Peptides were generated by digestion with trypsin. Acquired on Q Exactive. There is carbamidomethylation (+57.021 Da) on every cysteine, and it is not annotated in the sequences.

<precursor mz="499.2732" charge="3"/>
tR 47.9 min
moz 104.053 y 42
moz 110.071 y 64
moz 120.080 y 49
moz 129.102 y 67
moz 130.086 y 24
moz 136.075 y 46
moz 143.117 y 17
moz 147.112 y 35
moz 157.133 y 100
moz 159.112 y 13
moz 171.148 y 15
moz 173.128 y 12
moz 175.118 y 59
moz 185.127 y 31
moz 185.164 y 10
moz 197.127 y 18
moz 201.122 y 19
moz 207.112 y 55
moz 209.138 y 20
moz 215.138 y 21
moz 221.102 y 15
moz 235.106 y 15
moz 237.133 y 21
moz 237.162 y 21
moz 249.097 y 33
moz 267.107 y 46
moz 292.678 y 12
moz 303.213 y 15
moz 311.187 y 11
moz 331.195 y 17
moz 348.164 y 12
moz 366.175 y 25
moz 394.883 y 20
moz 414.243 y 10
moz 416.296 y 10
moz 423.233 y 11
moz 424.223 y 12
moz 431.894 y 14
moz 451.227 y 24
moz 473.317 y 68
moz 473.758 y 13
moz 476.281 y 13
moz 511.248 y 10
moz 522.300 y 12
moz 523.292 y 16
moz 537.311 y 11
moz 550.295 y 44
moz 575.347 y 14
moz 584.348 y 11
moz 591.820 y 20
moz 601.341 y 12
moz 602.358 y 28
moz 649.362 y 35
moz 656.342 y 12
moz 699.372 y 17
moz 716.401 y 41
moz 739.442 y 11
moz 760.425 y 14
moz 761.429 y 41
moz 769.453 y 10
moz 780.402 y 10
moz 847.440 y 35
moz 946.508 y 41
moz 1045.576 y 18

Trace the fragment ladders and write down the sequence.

Precursor at m/z 499.2732 and 3+, hence neutral mass 1494.798 Da.

We read the y series from the C-terminus, starting from water plus a proton (19.018):
y1 175.118: +156.100 = R
y2 303.213: +128.095 = K
y3 416.296: +113.083 = L/I
y4 473.317: +57.021 = G
y5 602.358: +129.041 = E
y6 716.401: +114.043 = N
y7 847.440: +131.039 = M
y8 946.508: +99.068 = V
y9 1045.576: +99.068 = V
MH+ - last y ion: 450.23 = a gap of unknown composition

b ions read from the N-terminal end; the starting point is a proton (1.007):
b2 185.127: +184.120 = possibly A + L/I
b4 451.227: +266.100 = possibly E + H
b5 550.295: +99.068 = V
b6 649.362: +99.067 = V
b7 780.402: +131.040 = M

These steps get as far as [gap 184.120][gap 266.100]VVMNEGLKR, leaving the gaps open. Any L could be I.

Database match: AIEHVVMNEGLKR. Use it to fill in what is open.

Gap 184.120 -> AI (184.121)
Gap 266.100 -> EH (266.102)
Its calculated mass is 1494.798 Da, and the precursor gives 1494.798.

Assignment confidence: 99%
Fragment assignments: a2 at 157.13; y4 at 473.32; H immonium at 110.07; y1 at 175.12; internal EH at 267.11; b5 at 550.30; M immonium at 104.05; y6 at 716.40; y8 at 946.51; b6 at 649.36; y7 at 847.44; internal EH-H2O at 249.10; b2 at 185.13; y5 at 602.36; internal EHV at 366.18; b4 at 451.23; y4++ at 237.16; internal HV at 237.13; y10++ at 591.82; internal HV-CO at 209.14; y10+++ at 394.88; y9 at 1045.58; y6-NH3 at 699.37; y9++ at 523.29; y2 at 303.21; y8++ at 473.76; y5-H2O++ at 292.68; y11++ at 656.34; internal EHV-H2O at 348.16; y7++ at 424.22; a5 at 522.30; y5-H2O at 584.35; a4 at 423.23; b7 at 780.40; y3 at 416.30